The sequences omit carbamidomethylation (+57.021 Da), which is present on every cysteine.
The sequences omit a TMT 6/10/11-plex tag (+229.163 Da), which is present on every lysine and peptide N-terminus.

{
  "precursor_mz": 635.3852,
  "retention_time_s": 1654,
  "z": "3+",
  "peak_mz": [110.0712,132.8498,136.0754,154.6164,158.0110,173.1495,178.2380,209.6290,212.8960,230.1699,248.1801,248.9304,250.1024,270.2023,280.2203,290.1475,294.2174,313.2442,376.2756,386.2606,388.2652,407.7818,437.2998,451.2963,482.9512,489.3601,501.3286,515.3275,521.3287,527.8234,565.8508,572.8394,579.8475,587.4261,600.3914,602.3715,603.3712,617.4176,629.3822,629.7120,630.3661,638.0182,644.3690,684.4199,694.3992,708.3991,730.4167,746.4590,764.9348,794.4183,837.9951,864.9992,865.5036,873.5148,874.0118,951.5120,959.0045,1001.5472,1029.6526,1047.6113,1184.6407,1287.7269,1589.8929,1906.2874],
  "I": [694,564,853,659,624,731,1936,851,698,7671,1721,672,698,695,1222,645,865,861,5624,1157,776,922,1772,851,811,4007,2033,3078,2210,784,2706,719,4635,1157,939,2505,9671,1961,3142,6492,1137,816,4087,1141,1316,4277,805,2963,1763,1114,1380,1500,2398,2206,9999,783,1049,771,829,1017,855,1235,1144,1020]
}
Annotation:
376.2756 y1 +K
489.3601 y2 +I
617.4176 y3 +Q
746.4590 y4 +E
587.4261 b1 +K
294.2174 b1(2+)
407.7818 b4(2+) +LGG
451.2963 b5(2+) +S
1029.6526 b6 +Q
515.3275 b6(2+)
579.8475 b7(2+) +E
1287.7269 b8 +E
644.3690 b8(2+)
708.3991 b9(2+) +Q
764.9348 b10(2+) +I
600.3914 y3-17
629.3822 precursor-18(3+)
629.7120 precursor-17(3+)
230.1699 whole tag
Assignment: KLGGSQEEQIK [secure, 99%]
Modifications: only the fixed ones | Calculated monoisotopic mass: 1903.1347 Da | Error: -0.5 ppm | Bonds covered: 8 of 10 | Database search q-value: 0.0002 | Source protein: Transaldolase (TALDO1, A0ABI7W701) | Residues: 71-81 | Taxon: Felis catus | Order not fixed by the main ion series: L2-G4

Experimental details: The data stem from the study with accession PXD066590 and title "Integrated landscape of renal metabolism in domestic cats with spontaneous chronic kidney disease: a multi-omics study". The sample was sourced from Felis catus. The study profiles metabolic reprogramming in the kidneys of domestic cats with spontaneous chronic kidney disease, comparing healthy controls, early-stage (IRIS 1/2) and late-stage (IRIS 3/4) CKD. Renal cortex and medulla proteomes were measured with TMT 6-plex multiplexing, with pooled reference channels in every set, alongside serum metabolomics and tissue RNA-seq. Recorded for this sample: material: kidney medulla. The digesting enzyme was trypsin. Spectra were acquired on Orbitrap Fusion Lumos.